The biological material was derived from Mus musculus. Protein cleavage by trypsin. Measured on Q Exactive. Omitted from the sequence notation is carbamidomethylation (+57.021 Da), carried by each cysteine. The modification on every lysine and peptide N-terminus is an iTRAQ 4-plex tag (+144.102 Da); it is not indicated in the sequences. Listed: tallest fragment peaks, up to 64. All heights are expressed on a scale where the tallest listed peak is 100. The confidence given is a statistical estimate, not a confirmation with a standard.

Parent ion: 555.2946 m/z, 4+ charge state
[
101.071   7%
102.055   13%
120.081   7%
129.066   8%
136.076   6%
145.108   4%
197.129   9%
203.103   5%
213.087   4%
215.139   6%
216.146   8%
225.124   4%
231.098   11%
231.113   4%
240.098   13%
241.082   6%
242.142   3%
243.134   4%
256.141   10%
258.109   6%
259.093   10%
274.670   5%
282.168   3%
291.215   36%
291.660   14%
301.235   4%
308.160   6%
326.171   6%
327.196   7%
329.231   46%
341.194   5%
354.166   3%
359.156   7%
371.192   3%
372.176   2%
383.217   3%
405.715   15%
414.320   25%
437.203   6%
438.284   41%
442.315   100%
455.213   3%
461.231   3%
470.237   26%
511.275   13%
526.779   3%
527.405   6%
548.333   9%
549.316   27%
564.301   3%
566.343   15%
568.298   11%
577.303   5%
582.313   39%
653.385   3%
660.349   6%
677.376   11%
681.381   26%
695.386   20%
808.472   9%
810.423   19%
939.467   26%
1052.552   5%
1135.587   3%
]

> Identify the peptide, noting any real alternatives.
HTQAVEELTEQLEQFK, confident, 99%

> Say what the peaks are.
| m/z | ion |
|---|---|
| 101.071 | imm(Q) |
| 102.055 | imm(E) |
| 120.081 | imm(F) |
| 145.108 | whole tag |
| 197.129 | LT-H2O internal |
| 203.103 | TE-CO internal |
| 213.087 | TE-H2O internal |
| 215.139 | LT internal |
| 225.124 | EL-H2O internal |
| 231.098 | TE internal |
| 240.098 | EQ-H2O internal |
| 241.082 | EE-H2O internal |
| 243.134 | EL internal |
| 256.141 | b3++ |
| 258.109 | EQ internal |
| 259.093 | EE internal |
| 282.168 | b1 |
| 291.215 | y1 |
| 291.660 | b4++ |
| 341.194 | b5++ |
| 354.166 | EEL-H2O internal |
| 359.156 | TEQ internal |
| 371.192 | EQL internal |
| 372.176 | EEL internal |
| 383.217 | b2 |
| 405.715 | b6++ |
| 438.284 | y2 |
| 461.231 | b7-H2O++ |
| 470.237 | b7++ |
| 511.275 | b3 |
| 526.779 | b8++ |
| 548.333 | y3-H2O |
| 549.316 | y3-NH3 |
| 564.301 | b4-H2O |
| 566.343 | y3 |
| 568.298 | b9-H2O++ |
| 577.303 | b9++ |
| 582.313 | b4 |
| 653.385 | a5 |
| 677.376 | y4-H2O |
| 681.381 | b5 |
| 695.386 | y4 |
| 808.472 | y5 |
| 810.423 | b6 |
| 939.467 | b7 |
| 1052.552 | b8 |
| 1135.587 | b9-H2O |

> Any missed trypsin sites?
There are none.

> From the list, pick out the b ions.
b1, b2, b3, b4, b5, b6, b7, b8 and b9.

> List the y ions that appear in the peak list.
y1, y2, y3, y4 and y5.

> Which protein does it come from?
Myosin-11 (Myh11, O08638), residues 1201 to 1216.